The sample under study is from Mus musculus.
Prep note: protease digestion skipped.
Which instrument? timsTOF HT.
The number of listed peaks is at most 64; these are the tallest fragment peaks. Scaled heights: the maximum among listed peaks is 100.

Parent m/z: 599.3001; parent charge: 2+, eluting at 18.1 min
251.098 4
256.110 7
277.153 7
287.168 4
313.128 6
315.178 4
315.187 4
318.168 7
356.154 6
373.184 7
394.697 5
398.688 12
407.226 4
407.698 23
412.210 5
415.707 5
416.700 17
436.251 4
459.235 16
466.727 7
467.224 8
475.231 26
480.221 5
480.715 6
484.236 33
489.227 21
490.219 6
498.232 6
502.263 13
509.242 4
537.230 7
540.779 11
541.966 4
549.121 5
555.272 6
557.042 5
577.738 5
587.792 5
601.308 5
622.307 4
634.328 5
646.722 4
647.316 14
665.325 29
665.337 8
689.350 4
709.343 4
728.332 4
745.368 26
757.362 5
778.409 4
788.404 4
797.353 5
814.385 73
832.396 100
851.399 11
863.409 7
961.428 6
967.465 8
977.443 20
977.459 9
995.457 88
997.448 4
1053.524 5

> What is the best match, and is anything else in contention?
  GSWKTGQSYLA, probability 0.99

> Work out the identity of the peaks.
1053.52,y9
459.24,b4
745.37,b7
373.18,b7++
832.40,b8
416.70,b8++
995.46,b9
498.23,b9++
313.13,b3-H2O
728.33,b7-NH3
814.39,b8-H2O
407.70,b8-H2O++
977.44,b9-H2O
489.23,b9-H2O++
967.47,a9
277.15,internal YL

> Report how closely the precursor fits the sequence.
The mass error is +2.6 ppm, as the calculated m/z is 599.2986.